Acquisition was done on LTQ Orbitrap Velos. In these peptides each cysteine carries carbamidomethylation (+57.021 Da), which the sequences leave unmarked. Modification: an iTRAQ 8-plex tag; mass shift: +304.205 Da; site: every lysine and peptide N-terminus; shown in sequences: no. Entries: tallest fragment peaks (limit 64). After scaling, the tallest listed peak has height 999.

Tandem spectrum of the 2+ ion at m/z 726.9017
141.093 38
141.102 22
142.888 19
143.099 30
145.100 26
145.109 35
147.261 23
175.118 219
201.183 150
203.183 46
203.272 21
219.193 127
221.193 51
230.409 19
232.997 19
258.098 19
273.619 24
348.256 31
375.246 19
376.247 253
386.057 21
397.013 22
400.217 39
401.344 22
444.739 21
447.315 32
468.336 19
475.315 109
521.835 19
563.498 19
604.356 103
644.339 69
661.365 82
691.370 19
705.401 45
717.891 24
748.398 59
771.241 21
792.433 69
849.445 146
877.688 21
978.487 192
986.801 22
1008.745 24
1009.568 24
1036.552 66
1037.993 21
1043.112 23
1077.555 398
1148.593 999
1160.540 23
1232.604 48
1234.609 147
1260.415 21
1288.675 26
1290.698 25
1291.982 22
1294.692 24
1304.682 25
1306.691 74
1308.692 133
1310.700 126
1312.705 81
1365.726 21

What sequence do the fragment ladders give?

The precursor at m/z 726.9017 with charge 2+ has a neutral mass of 1451.789 Da.

Reading the y ions from the C-terminus, with water plus a proton (19.018) as the start:
y1 175.118: +156.100 = R
y(n) 661.365: +486.247 = residues left unassigned
y(n) 748.398: +87.033 = S
y(n) 849.445: +101.047 = T
y(n) 978.487: +129.042 = E
y(n) 1077.555: +99.068 = V
Step from the last y ion to MH+: 375.24 = A with the terminal +304.21

We read the b series from the N-terminus, starting from a proton (1.007):
b1 376.247: +375.240 = A with the terminal +304.21
b2 475.315: +99.068 = V
b3 604.356: +129.041 = E
b4 705.401: +101.045 = T
b5 792.433: +87.032 = S
b7 1036.552: +244.119 = tentatively F + P, or L/I + M, order unknown
Spacing between the final b ion and MH+ minus water: 398.23 = residues left unassigned

The complement of y 175.118 lies 242.13 from b 1036.552: tentatively E + L/I, order unknown

The steps fix AVETS<244.119><242.13>R, where a mass stands for residues that they leave open.

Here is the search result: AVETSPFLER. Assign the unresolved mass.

244.119: PF, 244.121 by calculation
242.13: LE, 242.127 by calculation
Whole peptide: calculated 1451.793 Da, measured 1451.789.

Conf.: confident
Peaks accounted for: 1077.555 -> y9, 376.247 -> b1, 175.118 -> y1, 978.487 -> y8, 849.445 -> y7, 475.315 -> b2, 604.356 -> b3, 661.365 -> y5, 792.433 -> b5, 644.339 -> y5-NH3, 1036.552 -> b7, 748.398 -> y6, 705.401 -> b4, 400.217 -> y3-NH3, 447.315 -> a2, 348.256 -> a1, 717.891 -> precursor-H2O(2+)